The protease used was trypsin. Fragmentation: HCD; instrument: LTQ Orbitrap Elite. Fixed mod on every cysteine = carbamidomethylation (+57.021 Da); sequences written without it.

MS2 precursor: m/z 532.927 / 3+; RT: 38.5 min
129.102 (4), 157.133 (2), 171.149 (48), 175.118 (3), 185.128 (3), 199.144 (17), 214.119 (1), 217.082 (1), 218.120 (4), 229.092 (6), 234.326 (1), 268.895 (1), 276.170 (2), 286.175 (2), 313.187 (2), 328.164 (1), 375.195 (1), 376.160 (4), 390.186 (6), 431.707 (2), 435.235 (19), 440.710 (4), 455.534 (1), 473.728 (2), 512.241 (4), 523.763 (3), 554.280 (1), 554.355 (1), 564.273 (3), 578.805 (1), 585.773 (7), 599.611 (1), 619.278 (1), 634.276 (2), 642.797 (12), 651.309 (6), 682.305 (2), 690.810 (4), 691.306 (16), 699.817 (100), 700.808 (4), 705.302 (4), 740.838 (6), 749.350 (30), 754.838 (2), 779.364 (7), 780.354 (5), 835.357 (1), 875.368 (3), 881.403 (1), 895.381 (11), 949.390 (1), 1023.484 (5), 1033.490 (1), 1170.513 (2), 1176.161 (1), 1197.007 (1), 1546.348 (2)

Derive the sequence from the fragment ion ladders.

Precursor m/z 532.927 at 3+ works out to 1595.759 Da neutral mass.

y ladder, read from the C-terminal end, beginning with water plus a proton (19.018):
y1 175.118: +156.100 = R
y3 435.235: +260.117 = a gap that fits L/I + M(+15.99), or P + Y (order open)
y4 564.273: +129.038 = E
y5 651.309: +87.036 = S
y6 780.354: +129.045 = E
y7 895.381: +115.027 = D
y8 1023.484: +128.103 = K
Remainder from the last y ion to MH+: 573.28 = an unassigned stretch

Stepping through the b ions from the N-terminus, beginning from a proton (1.007):
b2 199.144: +198.137 = tentatively V + V
b3 313.187: +114.043 = N
b? 1033.490: +720.303 = an unassigned stretch

The complement of y 1023.484 lies 261.10 from b 313.187: a gap that fits F + N (order open)

So far the sequence reads <gap 198.137>N<gap 261.10>KDESE<gap 260.117>R, with masses in place of the unread parts.

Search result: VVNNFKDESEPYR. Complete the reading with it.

198.137: VV, 198.137 by calculation
261.10: NF, 261.111 by calculation
260.117: PY, 260.116 by calculation
Its calculated mass is 1595.758 Da, and the precursor gives 1595.759.

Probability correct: 99%
Ions assigned: 171.15 a(2) | 175.12 y(1) | 199.14 b(2) | 214.12 internal-VN | 217.08 internal-ES | 218.12 y(3)++ | 229.09 internal-NN | 276.17 internal-FK | 313.19 b(3) | 328.16 internal-VNN | 376.16 internal-NNF | 435.24 y(3) | 473.73 b(8)++ | 512.24 y(8)++ | 564.27 y(4) | 585.77 y(9)++ | 634.28 y(5)-NH3 | 642.80 y(10)++ | 651.31 y(5) | 690.81 y(11)-H2O++ | 691.31 y(11)-NH3++ | 699.82 y(11)++ | 740.84 y(12)-NH3++ | 749.35 y(12)++ | 780.35 y(6) | 895.38 y(7) | 1023.48 y(8) | 1033.49 b(9)